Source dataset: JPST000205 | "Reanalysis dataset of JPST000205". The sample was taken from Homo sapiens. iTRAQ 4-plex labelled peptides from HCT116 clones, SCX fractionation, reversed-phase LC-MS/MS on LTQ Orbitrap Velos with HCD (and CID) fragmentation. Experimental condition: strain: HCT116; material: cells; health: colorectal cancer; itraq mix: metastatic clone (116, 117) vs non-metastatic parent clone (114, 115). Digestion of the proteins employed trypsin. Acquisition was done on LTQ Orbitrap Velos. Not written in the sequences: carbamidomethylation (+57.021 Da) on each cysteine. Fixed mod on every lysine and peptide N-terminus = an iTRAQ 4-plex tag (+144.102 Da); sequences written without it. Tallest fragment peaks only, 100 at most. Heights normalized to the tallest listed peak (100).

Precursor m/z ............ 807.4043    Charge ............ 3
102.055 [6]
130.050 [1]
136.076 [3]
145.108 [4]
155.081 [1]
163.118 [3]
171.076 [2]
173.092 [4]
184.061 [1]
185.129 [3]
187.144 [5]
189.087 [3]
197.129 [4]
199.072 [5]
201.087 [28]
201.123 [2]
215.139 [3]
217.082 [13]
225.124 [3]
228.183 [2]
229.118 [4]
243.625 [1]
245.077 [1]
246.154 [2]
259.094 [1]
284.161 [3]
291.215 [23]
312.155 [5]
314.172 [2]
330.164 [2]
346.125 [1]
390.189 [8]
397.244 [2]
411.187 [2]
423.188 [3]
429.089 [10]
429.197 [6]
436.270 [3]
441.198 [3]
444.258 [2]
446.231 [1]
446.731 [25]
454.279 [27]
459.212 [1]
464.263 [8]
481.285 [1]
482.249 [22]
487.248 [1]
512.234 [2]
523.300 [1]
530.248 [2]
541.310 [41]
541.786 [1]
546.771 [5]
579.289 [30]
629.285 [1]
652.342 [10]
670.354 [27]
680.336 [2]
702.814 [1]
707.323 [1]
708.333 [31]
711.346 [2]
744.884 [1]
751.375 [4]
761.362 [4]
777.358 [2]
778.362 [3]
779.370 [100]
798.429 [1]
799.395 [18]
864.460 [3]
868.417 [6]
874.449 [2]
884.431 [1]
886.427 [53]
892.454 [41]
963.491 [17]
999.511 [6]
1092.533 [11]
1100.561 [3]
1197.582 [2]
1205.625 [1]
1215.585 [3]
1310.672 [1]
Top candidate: TAFDEAIAELDTLSEESYK, near certain, 99%
Error: +1.0 ppm; Intensity explained: 83%; Bond coverage: 17 of 18; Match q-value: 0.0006; Source protein: 14-3-3 protein zeta/delta (YWHAZ, P63104); Location: 194-212; Species: Homo sapiens; Order not fixed by the main ion series: A2-F3
Ion assignments: 102.055 = E immonium, 136.076 = Y immonium, 145.108 = tag ion, 173.092 = internal-EA-CO, 185.129 = internal-AI, 187.144 = internal-TL-CO, 189.087 = internal-DT-CO, 197.129 = internal-TL-H2O, 199.072 = internal-DT-H2O, 201.087 = internal-EA, 201.123 = internal-LS, 215.139 = internal-TL, 217.082 = internal-DT, 229.118 = internal-LD, 245.077 = internal-DE, 246.154 = b1+, 259.094 = internal-EE, 291.215 = y1+, 312.155 = internal-LDT-H2O, 314.172 = internal-EAI, 330.164 = internal-LDT, 346.125 = internal-SEE, 429.197 = internal-DEAI, 436.270 = a3+, 454.279 = y2+, 459.212 = internal-ELDT, 464.263 = b3+, 523.300 = y3-H2O+, 541.310 = y3+, 579.289 = b4+, 652.342 = y4-H2O+, 670.354 = y4+, 680.336 = a5+, 708.333 = b5+, 751.375 = a6+, 761.362 = b6-H2O+, 779.370 = b6+, 799.395 = y5+, 864.460 = a7+, 868.417 = y6-H2O+, 874.449 = b7-H2O+, 886.427 = y6+, 892.454 = b7+, 963.491 = b8+, 999.511 = y7+, 1092.533 = b9+, 1100.561 = y8+, 1197.582 = y9-H2O+, 1205.625 = b10+, 1215.585 = y9+, 1310.672 = y10-H2O+